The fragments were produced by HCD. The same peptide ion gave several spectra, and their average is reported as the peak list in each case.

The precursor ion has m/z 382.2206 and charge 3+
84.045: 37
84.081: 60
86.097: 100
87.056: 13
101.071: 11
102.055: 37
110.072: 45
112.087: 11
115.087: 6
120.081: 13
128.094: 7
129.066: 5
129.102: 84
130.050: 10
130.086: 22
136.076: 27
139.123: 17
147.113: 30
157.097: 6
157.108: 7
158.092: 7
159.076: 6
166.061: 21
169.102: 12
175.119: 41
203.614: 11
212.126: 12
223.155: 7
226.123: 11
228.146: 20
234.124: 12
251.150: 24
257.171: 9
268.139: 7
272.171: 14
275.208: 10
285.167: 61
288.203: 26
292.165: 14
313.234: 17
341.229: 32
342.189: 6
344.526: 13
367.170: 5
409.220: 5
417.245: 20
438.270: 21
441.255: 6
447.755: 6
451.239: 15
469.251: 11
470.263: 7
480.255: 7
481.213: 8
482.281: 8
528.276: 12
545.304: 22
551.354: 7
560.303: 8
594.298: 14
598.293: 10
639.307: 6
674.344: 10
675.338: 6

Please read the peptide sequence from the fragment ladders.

The 3+ precursor at m/z 382.2206 corresponds to a neutral mass of 1143.640 Da.

y ions: C-terminus first, starting mass water plus a proton (19.018):
y1 147.113: +128.095 = K
y2 275.208: +128.095 = K
y3 438.270: +163.062 = Y
y4 551.354: +113.084 = L/I
Last y -> MH+ (whole peptide): 593.29 = residues left unassigned

b ladder as read from the N-terminus, with a proton (1.007) as the base:
b2 251.150: +250.143 = possibly H + L/I
b4 409.220: +158.070 = possibly A + S, or G + T
b5 480.255: +71.035 = A
b6 594.298: +114.043 = N

What the steps support is [250.143][158.070]ANLYKK; they leave the rest open. L is written for L/I.

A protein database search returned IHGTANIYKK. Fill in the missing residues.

IH weighs 250.143, for the gap of 250.143.
GT weighs 158.069, for the gap of 158.070.
Total: 1143.640 Da calculated, 1143.640 Da from the precursor.

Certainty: 99%
Peak labels:
84.081,Imm-K-NH3
86.097,Imm-L/I
87.056,Imm-N
110.072,Imm-H
129.102,y1-H2O
130.086,y1-NH3
136.076,Imm-Y
147.113,y1
223.155,a2
251.150,b2
275.208,y2
344.526,y9^3
367.170,internal HGTA
409.220,b4
438.270,y3
447.755,y8^2
480.255,b5
551.354,y4
594.298,b6